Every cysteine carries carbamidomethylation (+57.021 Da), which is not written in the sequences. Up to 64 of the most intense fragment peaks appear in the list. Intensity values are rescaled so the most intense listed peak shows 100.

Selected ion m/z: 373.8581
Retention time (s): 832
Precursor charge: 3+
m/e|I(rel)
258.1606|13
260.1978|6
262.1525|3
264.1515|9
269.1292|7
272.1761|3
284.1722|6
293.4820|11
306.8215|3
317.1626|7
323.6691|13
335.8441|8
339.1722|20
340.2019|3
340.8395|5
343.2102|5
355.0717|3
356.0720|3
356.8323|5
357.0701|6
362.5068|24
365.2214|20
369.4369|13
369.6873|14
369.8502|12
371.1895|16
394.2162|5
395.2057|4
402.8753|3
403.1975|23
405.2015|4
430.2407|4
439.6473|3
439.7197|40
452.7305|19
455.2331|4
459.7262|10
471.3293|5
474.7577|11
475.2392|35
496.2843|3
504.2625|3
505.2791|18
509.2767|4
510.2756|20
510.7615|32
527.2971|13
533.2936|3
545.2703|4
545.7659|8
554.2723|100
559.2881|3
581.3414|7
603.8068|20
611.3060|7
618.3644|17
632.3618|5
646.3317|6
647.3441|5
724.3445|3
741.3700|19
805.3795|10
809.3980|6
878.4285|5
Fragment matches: 284.1722 [y2 +HK] | 646.3317 [y5 +SFQ] | 323.6691 [y5(2+)] | 809.3980 [y6 +Y] | 405.2015 [y6(2+)] | 335.8441 [y8(3+) +PV] | 395.2057 [y3-17]
ID: NPVYSFQHK
Chance of being right: 90%
Mods: none; Precursor error: +1.4 ppm; Species: Myxococcus xanthus; Measured neutral mass: 1118.552 Da; Residues the ladder does not order: P2-V3, S5-Q7, H8-K9

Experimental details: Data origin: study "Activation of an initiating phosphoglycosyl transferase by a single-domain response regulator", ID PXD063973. The sample was prepared from Myxococcus xanthus DK 1622. Sample conditions: strain: DK1622 background; material: cells. Digestion of the proteins employed trypsin. These are HCD spectra acquired on Orbitrap Exploris 480.